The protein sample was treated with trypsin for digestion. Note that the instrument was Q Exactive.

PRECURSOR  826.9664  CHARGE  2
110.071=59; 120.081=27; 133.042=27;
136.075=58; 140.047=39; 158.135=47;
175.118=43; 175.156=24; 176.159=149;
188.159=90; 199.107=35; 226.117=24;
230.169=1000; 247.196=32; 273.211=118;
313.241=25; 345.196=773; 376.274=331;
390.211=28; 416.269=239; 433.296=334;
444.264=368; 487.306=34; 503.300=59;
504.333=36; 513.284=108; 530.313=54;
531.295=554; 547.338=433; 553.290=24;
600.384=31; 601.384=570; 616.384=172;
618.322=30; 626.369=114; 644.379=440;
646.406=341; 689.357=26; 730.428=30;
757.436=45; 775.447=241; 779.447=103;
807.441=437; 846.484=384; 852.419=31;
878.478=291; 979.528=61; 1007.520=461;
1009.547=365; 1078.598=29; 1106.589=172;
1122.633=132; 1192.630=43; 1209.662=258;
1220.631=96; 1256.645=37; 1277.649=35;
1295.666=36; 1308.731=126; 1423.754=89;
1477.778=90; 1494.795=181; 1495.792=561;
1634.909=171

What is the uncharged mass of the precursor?
It is 1651.918 Da, since (m/z − 1.00728) × 2 gives that value.

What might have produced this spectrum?
#1 [+229.1629]-DVSLYAEVNGK[+229.1629]	99%

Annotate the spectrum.
y1 +K[+229.1629] = 376.274 | y2 +G = 433.296 | y3 +N = 547.338 | y4 +V = 646.406 | y5 +E = 775.447 | y6 +A = 846.484 | y7 +Y = 1009.547 | y8 +L = 1122.633 | y9 +S = 1209.662 | y10 +V = 1308.731 | b1 +[+229.1629]-D = 345.196 | b2 +V = 444.264 | b3 +S = 531.295 | b4 +L = 644.379 | b5 +Y = 807.441 | b6 +A = 878.478 | b7 +E = 1007.520 | b8 +V = 1106.589 | b9 +N = 1220.631 | b10 +G = 1277.649 | y3-NH3 = 530.313 | y5-H2O = 757.436 | y9-NH3 = 1192.630 | b3-H2O = 513.284 | b4-H2O = 626.369 | a2 = 416.269 | a3 = 503.300 | a4 = 616.384 | a5 = 779.447 | a7 = 979.528 | a8 = 1078.598 | immonium Y = 136.075 | intact tag = 230.169

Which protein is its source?
Translocon-associated protein subunit delta (NEMVEDRAFT_v1g237405, A7SP86), residues 61 to 71; number of other genes with the same peptide: 1.

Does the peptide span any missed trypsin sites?
No missed cleavages.